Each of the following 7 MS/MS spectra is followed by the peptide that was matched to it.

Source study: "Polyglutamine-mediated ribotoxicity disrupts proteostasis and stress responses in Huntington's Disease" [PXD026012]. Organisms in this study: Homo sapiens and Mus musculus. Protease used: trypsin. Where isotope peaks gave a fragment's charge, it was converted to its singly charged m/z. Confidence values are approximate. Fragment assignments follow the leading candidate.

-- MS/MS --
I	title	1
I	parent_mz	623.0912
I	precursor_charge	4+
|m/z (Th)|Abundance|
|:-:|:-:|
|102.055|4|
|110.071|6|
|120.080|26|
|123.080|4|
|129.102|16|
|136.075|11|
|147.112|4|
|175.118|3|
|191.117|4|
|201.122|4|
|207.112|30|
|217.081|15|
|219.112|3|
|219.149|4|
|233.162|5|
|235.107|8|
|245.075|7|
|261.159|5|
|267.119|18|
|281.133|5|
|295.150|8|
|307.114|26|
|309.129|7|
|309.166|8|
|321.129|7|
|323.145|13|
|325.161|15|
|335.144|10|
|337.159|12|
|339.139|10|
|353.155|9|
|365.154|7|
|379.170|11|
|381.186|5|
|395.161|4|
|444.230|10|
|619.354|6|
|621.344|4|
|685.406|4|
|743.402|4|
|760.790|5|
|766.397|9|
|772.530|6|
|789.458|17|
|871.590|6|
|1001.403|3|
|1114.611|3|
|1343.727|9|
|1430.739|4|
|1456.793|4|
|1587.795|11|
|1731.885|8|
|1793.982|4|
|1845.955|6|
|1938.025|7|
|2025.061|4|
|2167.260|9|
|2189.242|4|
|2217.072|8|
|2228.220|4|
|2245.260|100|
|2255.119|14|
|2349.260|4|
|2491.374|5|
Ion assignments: 175.118 (y1), 619.354 (y5), 789.458 (y7), 2245.260 (y19), 245.075 (b2), 1587.795 (b13), 2228.220 (y19-17), 1114.611 (y19-17^2+), 217.081 (a2), 102.055 (imm(E)), 110.071 (imm(H)), 120.080 (imm(F))
ID: DEPC(+57.02)LLKRLPNNHIGISFIPR
Reliability: 90%
PTMs: carbamidomethylation on C4
Formula: C111H181N33O30S

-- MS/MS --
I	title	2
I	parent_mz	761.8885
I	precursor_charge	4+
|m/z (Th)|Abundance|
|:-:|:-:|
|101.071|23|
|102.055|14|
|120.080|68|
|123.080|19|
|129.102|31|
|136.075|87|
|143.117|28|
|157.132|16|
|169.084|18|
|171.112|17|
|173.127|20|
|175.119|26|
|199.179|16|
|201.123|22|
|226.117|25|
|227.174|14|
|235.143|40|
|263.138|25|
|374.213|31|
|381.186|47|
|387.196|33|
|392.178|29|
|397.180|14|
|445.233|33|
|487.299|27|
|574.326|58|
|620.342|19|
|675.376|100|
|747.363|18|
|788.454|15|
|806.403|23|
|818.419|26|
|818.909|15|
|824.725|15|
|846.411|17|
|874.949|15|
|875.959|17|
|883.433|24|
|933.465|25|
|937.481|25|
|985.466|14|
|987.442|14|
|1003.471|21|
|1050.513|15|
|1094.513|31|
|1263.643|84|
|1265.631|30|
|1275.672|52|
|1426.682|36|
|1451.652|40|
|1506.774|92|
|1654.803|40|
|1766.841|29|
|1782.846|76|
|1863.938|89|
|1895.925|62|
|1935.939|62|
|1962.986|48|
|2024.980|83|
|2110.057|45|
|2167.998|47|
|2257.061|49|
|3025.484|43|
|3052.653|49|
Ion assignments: 175.119 (y1), 374.213 (y3), 487.299 (y4), 574.326 (y5), 675.376 (y6), 788.454 (y7), 201.123 (b2), 1451.652 (b12), 1935.939 (b17), 2257.061 (b20), 2167.998 (b19-18), 1426.682 (b26-18^2+), 173.127 (a2), 101.071 (imm(Q)), 102.055 (imm(E)), 120.080 (imm(F)), 136.075 (imm(Y))
ID: SLEEGRDFIQEFPKSTAYSALTSIAQR
Reliability: 90%
PTMs: none
Formula: C134H210N36O45
Protein: Cytosolic Fe-S cluster assembly factor NUBP2 (Nubp2, Q9R061)

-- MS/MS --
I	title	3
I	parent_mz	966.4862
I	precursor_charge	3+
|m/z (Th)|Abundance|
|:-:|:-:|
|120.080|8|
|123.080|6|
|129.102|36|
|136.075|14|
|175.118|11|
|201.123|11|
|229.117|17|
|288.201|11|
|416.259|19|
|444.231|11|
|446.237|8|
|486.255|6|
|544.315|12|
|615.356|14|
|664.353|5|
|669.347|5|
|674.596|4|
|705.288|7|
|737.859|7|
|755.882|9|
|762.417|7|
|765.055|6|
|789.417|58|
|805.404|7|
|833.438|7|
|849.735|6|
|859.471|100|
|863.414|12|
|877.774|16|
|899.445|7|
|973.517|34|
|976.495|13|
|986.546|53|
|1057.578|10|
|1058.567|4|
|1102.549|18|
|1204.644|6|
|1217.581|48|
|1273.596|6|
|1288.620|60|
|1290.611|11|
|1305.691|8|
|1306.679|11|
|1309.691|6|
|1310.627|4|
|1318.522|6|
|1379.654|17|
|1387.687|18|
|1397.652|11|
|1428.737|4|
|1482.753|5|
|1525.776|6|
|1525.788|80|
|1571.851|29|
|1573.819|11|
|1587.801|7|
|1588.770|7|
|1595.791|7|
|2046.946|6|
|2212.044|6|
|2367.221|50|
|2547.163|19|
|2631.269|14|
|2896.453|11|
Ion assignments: 175.118 (y1), 288.201 (y2), 416.259 (y4), 544.315 (y5), 615.356 (y6), 859.471 (y8), 973.517 (y9), 1102.549 (y10), 1217.581 (y11), 1288.620 (y12), 1387.687 (y13), 1587.801 (y15), 762.417 (b7), 833.438 (b8), 1310.627 (b13), 1397.652 (b14), 755.882 (b15^2+), 805.404 (b16^2+), 1482.753 (y14-18), 2046.946 (y20-18), 1379.654 (b14-18), 201.123 (internal-SL), 120.080 (imm(F)), 136.075 (imm(Y))
ID: LYKVSNGAGSM(+15.99)SVSLVADENPFAQGALR
Reliability: 99%
PTMs: oxidation on M11
Formula: C125H201N35O42S
Protein: Gelsolin (Gsn, P13020)

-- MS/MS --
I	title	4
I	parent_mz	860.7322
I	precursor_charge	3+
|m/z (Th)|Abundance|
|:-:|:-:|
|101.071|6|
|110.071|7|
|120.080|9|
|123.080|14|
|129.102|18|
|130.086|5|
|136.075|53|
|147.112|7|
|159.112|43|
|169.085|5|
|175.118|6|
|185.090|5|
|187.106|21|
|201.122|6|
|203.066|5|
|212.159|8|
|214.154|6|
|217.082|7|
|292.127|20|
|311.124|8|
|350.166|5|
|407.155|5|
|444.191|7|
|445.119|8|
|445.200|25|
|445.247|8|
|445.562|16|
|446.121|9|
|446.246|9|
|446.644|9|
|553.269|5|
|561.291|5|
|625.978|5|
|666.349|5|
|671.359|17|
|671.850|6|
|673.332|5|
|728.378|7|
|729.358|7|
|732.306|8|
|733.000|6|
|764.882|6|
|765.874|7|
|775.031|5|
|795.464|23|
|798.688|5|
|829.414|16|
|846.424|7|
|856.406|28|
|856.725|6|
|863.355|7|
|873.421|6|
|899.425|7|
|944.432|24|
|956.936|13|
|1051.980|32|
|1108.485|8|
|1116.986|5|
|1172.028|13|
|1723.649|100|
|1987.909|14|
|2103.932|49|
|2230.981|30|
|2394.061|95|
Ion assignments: 175.118 (y1), 553.269 (y4), 666.349 (y5), 829.414 (y6), 944.432 (y7), 729.358 (y12^2+), 764.882 (y13^2+), 1987.909 (y17), 1051.980 (y18^2+), 2230.981 (y19), 2394.061 (y20), 798.688 (y20^3+), 187.106 (b2), 350.166 (b3), 159.112 (a2), 101.071 (imm(Q)), 136.075 (imm(Y))
ID: SVYQDNESEAGKNTIDYIYNTR
Reliability: 90%
PTMs: none
Formula: C110H166N30O42
Protein: Adhesion G protein-coupled receptor L2 (Adgrl2, Q8JZZ7)

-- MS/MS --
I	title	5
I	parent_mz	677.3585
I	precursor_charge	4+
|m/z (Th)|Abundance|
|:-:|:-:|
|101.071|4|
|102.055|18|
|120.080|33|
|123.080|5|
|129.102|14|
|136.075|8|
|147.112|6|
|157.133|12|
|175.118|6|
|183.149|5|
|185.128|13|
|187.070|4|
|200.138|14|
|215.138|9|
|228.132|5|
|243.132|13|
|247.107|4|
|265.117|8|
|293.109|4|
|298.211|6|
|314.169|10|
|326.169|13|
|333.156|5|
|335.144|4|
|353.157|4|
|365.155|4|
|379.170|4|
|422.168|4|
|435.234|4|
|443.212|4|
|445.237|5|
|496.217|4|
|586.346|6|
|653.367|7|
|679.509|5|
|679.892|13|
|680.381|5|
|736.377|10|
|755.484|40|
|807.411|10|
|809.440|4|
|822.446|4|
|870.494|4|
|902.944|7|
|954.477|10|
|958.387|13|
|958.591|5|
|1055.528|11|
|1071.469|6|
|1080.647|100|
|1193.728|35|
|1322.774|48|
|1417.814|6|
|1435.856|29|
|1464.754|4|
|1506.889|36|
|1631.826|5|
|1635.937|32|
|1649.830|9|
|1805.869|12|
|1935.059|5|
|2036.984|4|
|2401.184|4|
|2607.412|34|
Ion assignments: 175.118 (y1), 755.484 (y6), 1080.647 (y9), 1193.728 (y10), 1322.774 (y11), 1435.856 (y12), 1506.889 (y13), 1635.937 (y14), 1935.059 (y17), 293.109 (b2), 958.387 (b8), 1071.469 (b9), 653.367 (y11-17^2+), 422.168 (b3-18), 102.055 (a1), 265.117 (a2), 157.133 (internal-AI-28), 185.128 (internal-AI), 187.070 (internal-GE), 200.138 (internal-LN-28), 215.138 (internal-EI-28), 228.132 (internal-LN), 243.132 (internal-EI), 314.169 (internal-IEA), 326.169 (internal-PID), 333.156 (internal-FGQ), 443.212 (internal-EIEA), 496.217 (internal-YFGQ), 101.071 (imm(Q)), 120.080 (imm(F)), 136.075 (imm(Y))
ID: EYFGQFGEIEAIELPIDPKLNKR
Reliability: 99%
PTMs: none
Formula: C125H192N30O37
Protein: Heterogeneous nuclear ribonucleoprotein A/B (Hnrnpab, Q99020)

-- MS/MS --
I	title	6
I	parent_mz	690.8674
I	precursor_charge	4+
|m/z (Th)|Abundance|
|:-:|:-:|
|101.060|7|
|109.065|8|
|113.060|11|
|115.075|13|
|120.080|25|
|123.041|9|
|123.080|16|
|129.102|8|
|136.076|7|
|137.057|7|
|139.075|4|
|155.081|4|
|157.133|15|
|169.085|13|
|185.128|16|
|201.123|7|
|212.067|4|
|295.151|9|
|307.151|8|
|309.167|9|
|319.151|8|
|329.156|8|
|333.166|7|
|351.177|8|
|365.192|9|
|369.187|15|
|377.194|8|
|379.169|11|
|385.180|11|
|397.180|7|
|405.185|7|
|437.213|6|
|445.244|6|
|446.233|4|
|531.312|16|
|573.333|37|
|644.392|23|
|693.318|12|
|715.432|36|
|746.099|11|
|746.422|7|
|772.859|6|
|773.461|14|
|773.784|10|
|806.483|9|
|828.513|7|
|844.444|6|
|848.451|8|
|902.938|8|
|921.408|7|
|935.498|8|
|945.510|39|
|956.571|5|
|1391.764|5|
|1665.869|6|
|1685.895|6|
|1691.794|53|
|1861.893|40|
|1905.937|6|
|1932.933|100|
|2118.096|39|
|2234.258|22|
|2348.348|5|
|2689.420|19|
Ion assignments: 531.312 (y5), 644.392 (y6), 715.432 (y7), 828.513 (y8), 956.571 (y10), 2689.420 (y26), 772.859 (b15^2+), 1691.794 (b16), 902.938 (b17^2+), 1861.893 (b18), 1932.933 (b19), 129.102 (y1-18), 120.080 (imm(F))
ID: AGADEERAETARLSSFIGAIAIGDLVK
Reliability: 90%
PTMs: none
Formula: C119H198N34O41
Protein: T-complex protein 1 subunit beta (Cct2, P80314)

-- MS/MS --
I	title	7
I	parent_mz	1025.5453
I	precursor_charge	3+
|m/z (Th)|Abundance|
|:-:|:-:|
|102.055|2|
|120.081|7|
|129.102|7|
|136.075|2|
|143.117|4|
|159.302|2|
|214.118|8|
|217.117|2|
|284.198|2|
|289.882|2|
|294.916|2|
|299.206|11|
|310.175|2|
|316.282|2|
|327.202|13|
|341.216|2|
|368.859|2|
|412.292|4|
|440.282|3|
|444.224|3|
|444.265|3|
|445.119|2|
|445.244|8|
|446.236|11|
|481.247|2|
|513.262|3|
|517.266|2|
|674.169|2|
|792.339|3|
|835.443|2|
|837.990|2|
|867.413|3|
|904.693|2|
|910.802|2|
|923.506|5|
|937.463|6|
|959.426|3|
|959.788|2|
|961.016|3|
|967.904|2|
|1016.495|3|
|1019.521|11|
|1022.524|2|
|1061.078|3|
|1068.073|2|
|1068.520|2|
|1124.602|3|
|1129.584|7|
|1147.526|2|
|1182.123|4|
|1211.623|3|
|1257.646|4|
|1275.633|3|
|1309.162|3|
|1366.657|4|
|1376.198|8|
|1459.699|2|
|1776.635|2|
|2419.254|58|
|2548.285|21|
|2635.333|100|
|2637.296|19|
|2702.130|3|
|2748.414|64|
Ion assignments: 923.506 (y8), 837.990 (y15^2+), 1124.602 (y20^2+), 2419.254 (y22), 2548.285 (y23), 2635.333 (y24), 2748.414 (y25), 214.118 (b3), 327.202 (b4), 440.282 (b5), 1309.162 (y24-18^2+), 129.102 (a2), 299.206 (a4), 412.292 (a5), 284.198 (internal-GII), 341.216 (internal-LNI), 102.055 (imm(E))
ID: GVGIISEGNETVEDIAARLNIPVNQVNPR
Reliability: 90%
PTMs: none
Formula: C131H220N40O45
Protein: Sodium/potassium-transporting ATPase subunit alpha-1 (Atp1a1, Q8VDN2)